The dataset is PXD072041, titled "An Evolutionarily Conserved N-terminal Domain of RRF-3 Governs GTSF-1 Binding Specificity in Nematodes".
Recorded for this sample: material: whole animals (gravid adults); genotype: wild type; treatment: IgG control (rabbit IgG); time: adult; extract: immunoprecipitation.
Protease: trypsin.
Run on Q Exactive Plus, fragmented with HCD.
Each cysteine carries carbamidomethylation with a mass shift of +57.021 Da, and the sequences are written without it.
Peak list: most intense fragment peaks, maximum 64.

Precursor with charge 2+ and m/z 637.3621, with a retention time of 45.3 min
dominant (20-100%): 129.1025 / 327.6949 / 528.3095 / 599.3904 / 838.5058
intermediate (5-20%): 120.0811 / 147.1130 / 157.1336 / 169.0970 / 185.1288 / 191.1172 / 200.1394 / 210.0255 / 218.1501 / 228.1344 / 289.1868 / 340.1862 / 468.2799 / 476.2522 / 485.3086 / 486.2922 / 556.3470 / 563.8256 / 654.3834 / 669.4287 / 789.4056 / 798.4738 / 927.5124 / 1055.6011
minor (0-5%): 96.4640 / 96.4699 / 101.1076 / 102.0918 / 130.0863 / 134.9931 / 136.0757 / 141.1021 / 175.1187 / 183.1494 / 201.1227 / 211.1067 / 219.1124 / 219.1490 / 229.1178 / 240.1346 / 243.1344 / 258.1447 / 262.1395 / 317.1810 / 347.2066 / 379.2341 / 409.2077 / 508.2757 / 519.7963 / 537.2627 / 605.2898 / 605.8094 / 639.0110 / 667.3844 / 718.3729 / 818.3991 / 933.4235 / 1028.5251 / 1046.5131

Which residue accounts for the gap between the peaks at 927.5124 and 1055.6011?
The gap equals 128.0887 and corresponds to lysine (K), which has a residue mass of 128.0950.

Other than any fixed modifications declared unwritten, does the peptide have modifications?
Nope.

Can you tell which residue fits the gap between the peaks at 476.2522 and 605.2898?
The residue mass of glutamate (E) is 129.0426, which matches the gap of 129.0376.

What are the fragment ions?
y1 = 147.1130, y2 = 218.1501, y3 = 289.1868, y5 = 485.3086, y6 = 556.3470, y7 = 669.4287, y8 = 798.4738, y9 = 927.5124, y10 = 1055.6011, y10++ = 528.3095, y11++ = 563.8256, b2 = 219.1124, b3 = 347.2066, b4 = 476.2522, b5 = 605.2898, b6 = 718.3729, b7 = 789.4056, y1-H2O = 129.1025, y1-NH3 = 130.0863, y2-H2O = 200.1394, y2-NH3 = 201.1227, y5-NH3 = 468.2799, y10-NH3++ = 519.7963, a2 = 191.1172, K immonium = 101.1076, F immonium = 120.0811

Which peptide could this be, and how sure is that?
- FAKEELAPVAAK (prob. 99%)